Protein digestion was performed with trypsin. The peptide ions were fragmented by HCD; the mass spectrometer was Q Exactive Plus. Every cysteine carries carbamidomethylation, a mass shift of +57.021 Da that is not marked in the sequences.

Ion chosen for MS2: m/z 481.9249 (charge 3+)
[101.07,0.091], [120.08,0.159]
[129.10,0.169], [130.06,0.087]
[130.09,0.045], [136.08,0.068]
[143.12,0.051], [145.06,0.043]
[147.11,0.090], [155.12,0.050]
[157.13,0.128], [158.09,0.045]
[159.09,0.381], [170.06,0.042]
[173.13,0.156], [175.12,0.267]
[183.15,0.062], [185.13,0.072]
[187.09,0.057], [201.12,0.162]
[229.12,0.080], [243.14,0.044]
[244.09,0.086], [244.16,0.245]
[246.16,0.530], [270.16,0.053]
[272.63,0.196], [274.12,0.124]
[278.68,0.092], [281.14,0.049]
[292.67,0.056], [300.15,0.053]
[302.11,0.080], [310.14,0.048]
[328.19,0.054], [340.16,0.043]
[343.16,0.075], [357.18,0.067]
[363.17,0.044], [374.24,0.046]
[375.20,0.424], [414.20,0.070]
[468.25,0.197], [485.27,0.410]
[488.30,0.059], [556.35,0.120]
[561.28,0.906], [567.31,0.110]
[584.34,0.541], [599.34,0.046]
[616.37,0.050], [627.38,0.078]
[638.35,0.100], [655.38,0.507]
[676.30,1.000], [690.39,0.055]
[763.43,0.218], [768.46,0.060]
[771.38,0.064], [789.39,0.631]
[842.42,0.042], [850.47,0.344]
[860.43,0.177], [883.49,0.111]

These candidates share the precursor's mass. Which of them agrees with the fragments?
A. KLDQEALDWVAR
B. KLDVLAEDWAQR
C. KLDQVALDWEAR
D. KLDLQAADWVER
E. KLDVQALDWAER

C
Matching b and y ions: 4 for A, 1 for B, 16 for C, 1 for D and 13 for E.

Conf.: 0.99
Fragment ions: 101.07 = imm. Q, 157.13 = int(AL-28), 158.09 = y1-17, 159.09 = imm. W, 175.12 = y1, 185.13 = int(AL), 201.12 = int(LD-28), 229.12 = int(LD), 243.14 = b4^2, 244.09 = int(DQ), 246.16 = y2, 272.63 = y4-17^2, 274.12 = int(DW-28), 281.14 = y4^2, 292.67 = b5^2, 300.15 = int(ALD), 302.11 = int(DW), 328.19 = b6^2, 343.16 = int(DQV), 375.20 = y3, 414.20 = int(DQVA), 468.25 = b4-17, 485.27 = b4, 561.28 = y4, 567.31 = b5-17, 584.34 = b5, 627.38 = a6, 638.35 = b6-17, 655.38 = b6, 676.30 = y5, 768.46 = b7, 771.38 = y6-18, 789.39 = y6, 842.42 = y7-18, 860.43 = y7, 883.49 = b8